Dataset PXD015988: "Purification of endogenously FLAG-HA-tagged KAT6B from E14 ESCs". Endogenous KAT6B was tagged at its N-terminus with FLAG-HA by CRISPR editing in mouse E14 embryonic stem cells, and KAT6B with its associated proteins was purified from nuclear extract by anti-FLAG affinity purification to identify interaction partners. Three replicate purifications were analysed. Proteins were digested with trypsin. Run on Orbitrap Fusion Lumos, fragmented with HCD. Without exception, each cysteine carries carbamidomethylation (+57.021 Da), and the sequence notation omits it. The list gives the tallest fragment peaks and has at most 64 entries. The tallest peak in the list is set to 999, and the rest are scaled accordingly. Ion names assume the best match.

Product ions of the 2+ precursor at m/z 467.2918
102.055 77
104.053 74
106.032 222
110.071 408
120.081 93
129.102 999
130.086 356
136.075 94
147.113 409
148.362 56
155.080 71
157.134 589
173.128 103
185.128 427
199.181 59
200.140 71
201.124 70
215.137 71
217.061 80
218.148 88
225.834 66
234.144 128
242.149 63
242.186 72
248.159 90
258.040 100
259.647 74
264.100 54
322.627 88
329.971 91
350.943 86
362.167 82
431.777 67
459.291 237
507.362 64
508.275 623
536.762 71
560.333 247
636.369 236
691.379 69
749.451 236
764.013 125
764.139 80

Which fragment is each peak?
y1 +K = 147.11, y2 +T = 248.16, y4 +PY = 508.28, y5 +K = 636.37, y6 +L = 749.45, y7(2+) +L = 431.78, b2 +AL = 185.13, y1-H2O = 129.10, y1-NH3 = 130.09, a2 = 157.13, int(LK) = 242.19, int(PYT) = 362.17, immonium Y = 136.08

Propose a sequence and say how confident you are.
ALLKPYTK
Confidence in the match: 0.99

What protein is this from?
Polynucleotide 5'-hydroxyl-kinase NOL9 (Nol9, Q3TZX8), residues 216 to 223.

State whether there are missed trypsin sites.
Missed cleavages: none.